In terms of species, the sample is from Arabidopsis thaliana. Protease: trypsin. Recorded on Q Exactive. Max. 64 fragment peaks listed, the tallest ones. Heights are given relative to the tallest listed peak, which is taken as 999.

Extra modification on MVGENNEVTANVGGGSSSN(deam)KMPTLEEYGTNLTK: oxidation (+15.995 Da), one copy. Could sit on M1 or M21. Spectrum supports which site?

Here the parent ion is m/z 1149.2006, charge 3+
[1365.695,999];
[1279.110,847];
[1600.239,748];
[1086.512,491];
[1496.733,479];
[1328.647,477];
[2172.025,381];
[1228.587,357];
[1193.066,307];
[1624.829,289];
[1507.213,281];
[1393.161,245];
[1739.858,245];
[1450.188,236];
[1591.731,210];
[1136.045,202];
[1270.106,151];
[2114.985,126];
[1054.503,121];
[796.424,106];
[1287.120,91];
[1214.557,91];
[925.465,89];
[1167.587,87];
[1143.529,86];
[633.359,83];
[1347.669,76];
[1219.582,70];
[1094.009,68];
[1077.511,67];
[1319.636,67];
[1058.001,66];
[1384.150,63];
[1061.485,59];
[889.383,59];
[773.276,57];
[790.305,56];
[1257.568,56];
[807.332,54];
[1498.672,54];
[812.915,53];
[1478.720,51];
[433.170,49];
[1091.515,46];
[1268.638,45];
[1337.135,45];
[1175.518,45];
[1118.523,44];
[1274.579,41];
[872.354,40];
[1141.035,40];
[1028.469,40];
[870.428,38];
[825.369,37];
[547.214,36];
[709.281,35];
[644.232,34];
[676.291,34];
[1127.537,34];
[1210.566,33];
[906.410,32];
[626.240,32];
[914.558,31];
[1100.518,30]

The site turns out to be M1: M(ox)VGENNEVTANVGGGSSSN(deam)KMPTLEEYGTNLTK. A fit to y21²⁺ at 1086.512, y25²⁺ at 1279.110 and y31²⁺ at 1600.239 is obtained with M1 and not with M21.

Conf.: 0.98
Peak annotations:
- 433.170: b4
- 547.214: b5
- 633.359: y6
- 644.232: b6-NH3
- 773.276: b7-NH3
- 790.305: b7
- 796.424: y7
- 812.915: y14²⁺
- 870.428: y15²⁺
- 872.354: b8-NH3
- 889.383: b8
- 925.465: y8
- 1054.503: y9
- 1058.001: y20²⁺
- 1077.511: y21-H2O²⁺
- 1086.512: y21²⁺
- 1127.537: y22-NH3²⁺
- 1136.045: y22²⁺
- 1143.529: parent-NH3³⁺
- 1167.587: y10
- 1193.066: y23²⁺
- 1210.566: b12-CH4SO
- 1219.582: y24-H2O²⁺
- 1228.587: y24²⁺
- 1268.638: y11
- 1270.106: y25-H2O²⁺
- 1274.579: b12
- 1279.110: y25²⁺
- 1319.636: y26-H2O²⁺
- 1328.647: y26²⁺
- 1347.669: y12-H2O
- 1365.695: y12
- 1384.150: y27-H2O²⁺
- 1393.161: y27²⁺
- 1450.188: y28²⁺
- 1478.720: y13-H2O
- 1496.733: y13
- 1507.213: y29²⁺
- 1591.731: y31-NH3²⁺
- 1600.239: y31²⁺
- 1624.829: y14
- 1739.858: y15
- 2114.985: y20
- 2172.025: y21